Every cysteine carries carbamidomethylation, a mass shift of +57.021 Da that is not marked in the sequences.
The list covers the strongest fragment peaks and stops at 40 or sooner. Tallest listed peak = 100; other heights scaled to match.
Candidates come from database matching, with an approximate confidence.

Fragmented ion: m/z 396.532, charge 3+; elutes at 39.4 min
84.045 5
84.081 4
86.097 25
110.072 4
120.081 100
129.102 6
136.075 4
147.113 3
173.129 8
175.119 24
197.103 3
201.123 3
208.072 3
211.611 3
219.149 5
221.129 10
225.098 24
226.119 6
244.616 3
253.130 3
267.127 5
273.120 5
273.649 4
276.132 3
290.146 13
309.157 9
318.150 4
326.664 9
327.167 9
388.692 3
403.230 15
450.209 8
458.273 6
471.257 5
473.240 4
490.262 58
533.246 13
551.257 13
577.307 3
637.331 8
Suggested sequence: SHPQTFSLDR (99%)
PTMs: none; Bonds covered: 7 of 9; Taxon: Pristionchus pacificus; Residues the ladder does not order: S1-H2, P3-Q4
Marked peaks:
ion	m/z
imm Q-NH3	84.045
imm L/I	86.097
imm H	110.072
imm F	120.081
int. SL-CO	173.129
y1	175.119
a2	197.103
int. SL	201.123
b2	225.098
int. PQ	226.119
b5-H2O++	267.127
y2-NH3	273.120
b5++	276.132
y2	290.146
int. PQT-H2O	309.157
int. PQT	327.167
y3	403.230
b4	450.209
y4-NH3	473.240
y4	490.262
b5-H2O	533.246
b5	551.257
y5	637.331

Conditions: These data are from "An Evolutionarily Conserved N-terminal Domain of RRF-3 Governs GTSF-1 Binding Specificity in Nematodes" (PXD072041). Species listed for the study: Caenorhabditis briggsae and Pristionchus pacificus. Proteins were proteolysed with trypsin. How were the spectra acquired? On Q Exactive Plus, using HCD.